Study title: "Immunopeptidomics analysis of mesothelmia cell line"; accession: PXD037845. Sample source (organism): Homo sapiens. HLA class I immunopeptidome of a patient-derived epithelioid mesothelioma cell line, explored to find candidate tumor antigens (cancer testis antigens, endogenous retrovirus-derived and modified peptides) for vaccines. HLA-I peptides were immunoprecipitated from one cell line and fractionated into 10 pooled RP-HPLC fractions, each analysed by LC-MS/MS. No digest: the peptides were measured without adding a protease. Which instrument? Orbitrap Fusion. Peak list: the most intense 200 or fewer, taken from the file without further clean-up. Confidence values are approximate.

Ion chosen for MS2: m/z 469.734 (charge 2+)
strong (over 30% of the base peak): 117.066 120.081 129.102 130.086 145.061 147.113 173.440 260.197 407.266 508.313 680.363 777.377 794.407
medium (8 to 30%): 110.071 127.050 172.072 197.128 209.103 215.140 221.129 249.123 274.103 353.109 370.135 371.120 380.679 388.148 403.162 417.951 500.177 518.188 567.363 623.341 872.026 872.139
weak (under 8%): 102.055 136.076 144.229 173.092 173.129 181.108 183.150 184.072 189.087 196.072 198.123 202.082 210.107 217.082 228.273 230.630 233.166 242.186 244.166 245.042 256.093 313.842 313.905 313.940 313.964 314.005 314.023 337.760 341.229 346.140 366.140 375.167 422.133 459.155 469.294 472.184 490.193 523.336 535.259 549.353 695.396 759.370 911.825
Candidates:
* GSNGDTFLK (confidence 0.99)
Modified residues: none
Intensity explained: 62%
Bond coverage: 7 of 8
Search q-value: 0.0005
From protein: Diphosphomevalonate decarboxylase (MVD, P53602)
Location: 333-341
Organism: Homo sapiens
Neutral mass: 937.453 Da
Fragment ions: 147.113 (y1); 260.197 (y2); 407.266 (y3); 508.313 (y4); 623.341 (y5); 680.363 (y6); 794.407 (y7); 145.061 (b2); 129.102 (y1-H2O); 130.086 (y1-NH3); 242.186 (y2-H2O); 777.377 (y7-NH3); 127.050 (b2-H2O); 117.066 (a2); 172.072 (internal-NG); 184.072 (internal-SN-H2O); 189.087 (internal-DT-CO); 202.082 (internal-SN); 217.082 (internal-DT); 221.129 (internal-TF-CO); 249.123 (internal-TF); 256.093 (internal-GDT-H2O); 274.103 (internal-GDT); 388.148 (internal-NGDT); 120.081 (F immonium)